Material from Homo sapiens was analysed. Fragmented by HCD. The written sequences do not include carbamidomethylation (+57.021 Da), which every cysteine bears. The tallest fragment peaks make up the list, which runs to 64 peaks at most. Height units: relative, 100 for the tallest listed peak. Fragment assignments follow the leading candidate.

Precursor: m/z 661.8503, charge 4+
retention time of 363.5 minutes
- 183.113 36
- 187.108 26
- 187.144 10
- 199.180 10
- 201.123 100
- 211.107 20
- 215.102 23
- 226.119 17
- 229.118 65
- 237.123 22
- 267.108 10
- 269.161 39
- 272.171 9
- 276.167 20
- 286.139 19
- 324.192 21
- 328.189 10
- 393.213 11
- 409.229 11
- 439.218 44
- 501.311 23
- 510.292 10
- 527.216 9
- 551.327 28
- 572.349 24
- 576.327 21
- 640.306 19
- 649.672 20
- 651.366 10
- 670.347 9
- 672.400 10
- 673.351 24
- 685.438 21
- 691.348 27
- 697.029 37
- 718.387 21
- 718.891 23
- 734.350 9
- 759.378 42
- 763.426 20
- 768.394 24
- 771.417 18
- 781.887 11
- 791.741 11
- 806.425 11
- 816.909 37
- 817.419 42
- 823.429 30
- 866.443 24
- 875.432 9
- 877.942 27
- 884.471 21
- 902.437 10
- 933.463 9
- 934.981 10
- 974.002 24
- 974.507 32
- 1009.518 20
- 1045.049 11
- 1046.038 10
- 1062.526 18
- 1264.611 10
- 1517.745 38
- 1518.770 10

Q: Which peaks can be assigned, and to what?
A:
187.11 int(DV-CO)
201.12 a2
211.11 b2-H2O
215.10 int(DV)
229.12 b2
269.16 y2
286.14 int(DVA)
324.19 b3-H2O
328.19 int(VLD)
439.22 b4-H2O
576.33 y5
649.67 y18 3+
673.35 y19 3+
691.35 y6
697.03 y20 3+
759.38 y14 2+
768.39 y22 3+
823.43 y15 2+
933.46 y8
974.00 y18 2+
974.51 y18 2+ 13C
1009.52 y19 2+
1045.05 y20 2+
1062.53 y9
1264.61 y11
1517.75 y14

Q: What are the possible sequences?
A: EVLDVAAGMIKPGVTTEEIDHAVHL
Assignment confidence: high, 99%

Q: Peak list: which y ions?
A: y2, y5, y6, y8, y9, y11, y14, y15, y18, y19, y20 and y22.

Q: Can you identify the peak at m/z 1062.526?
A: m/z 1062.526 is assigned as y9, that is, the last 9 residues (EEIDHAVHL), charge 1+.

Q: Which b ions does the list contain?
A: b2.